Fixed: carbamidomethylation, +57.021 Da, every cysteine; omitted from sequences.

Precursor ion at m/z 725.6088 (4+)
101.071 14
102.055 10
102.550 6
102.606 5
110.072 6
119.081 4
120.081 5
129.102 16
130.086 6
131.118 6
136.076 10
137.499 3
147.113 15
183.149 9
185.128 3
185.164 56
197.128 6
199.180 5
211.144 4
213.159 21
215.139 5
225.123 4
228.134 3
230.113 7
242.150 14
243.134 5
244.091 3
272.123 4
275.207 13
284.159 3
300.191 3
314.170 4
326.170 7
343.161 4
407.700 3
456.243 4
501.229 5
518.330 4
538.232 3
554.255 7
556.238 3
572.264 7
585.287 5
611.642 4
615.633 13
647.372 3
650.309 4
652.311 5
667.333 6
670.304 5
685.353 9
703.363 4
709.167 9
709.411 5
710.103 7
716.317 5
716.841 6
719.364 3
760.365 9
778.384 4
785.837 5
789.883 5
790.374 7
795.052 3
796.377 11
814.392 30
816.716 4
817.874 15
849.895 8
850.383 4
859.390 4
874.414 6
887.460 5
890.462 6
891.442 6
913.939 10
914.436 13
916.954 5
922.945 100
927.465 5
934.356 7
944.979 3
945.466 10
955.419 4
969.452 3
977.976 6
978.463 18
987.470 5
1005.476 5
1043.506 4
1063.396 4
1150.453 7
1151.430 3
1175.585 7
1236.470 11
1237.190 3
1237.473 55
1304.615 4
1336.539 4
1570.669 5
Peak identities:
147.113 y1 +K
275.207 y2 +K
518.330 y4 +KD
647.372 y5 +E
890.462 y7 +NE
1005.476 y8 +D
1175.585 y10 +GI
1304.615 y11 +E
716.841 y12(2+) +Q
760.365 y13(2+) +S
817.874 y14(2+) +N[+0.9840]
874.414 y15(2+) +L
922.945 y16(2+) +P
615.633 y16(3+)
1043.506 y18(2+) +IQ
230.113 b2 +TQ
501.229 b5 +DGV
572.264 b6 +A
685.353 b7 +L
814.392 b8 +E
927.465 b9 +I
129.102 y1-H2O
130.086 y1-NH3
987.470 y8-H2O
913.939 y16-H2O(2+)
914.436 y16-NH3(2+)
977.976 y17-H2O(2+)
978.463 y17-NH3(2+)
554.255 b6-H2O
667.333 b7-H2O
796.377 b8-H2O
183.149 int PL-CO
185.128 int AL
211.144 int PL
215.139 int LE-CO
225.123 int LE-H2O
228.134 int GVA
242.150 int IQ
243.134 int LE
244.091 int QD
272.123 int DGV
314.170 int ALE
326.170 int PLN[+0.9840]
343.161 int IDN
670.304 int PLN[+0.9840]SQE
101.071 imm Q
102.055 imm E
Proposed sequence: TQDGVALEIQPLN[+0.9840]SQEGIDNEEKDKK - 98%
Mods: deamidation on N13 | Elemental formula: C121H199N33O49 | Calculated monoisotopic mass: 2898.4094 Da | Mass error: -1.2 ppm | Bonds covered: 19 of 25 | Organism: Homo sapiens | Stretches of unproven order: T1-Q2, D3-V5, G17-I18, N20-E21, K23-D24

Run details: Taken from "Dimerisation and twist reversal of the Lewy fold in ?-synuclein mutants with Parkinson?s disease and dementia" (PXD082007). Organism of origin: Homo sapiens. Recorded for this sample: material: brain; extract: sarkosyl-insoluble fraction; clinical group: Parkinson's disease; method: label-free LC-MS/MS, Q Exactive Plus. The proteins had been digested by trypsin. The experiment used HCD for fragmentation.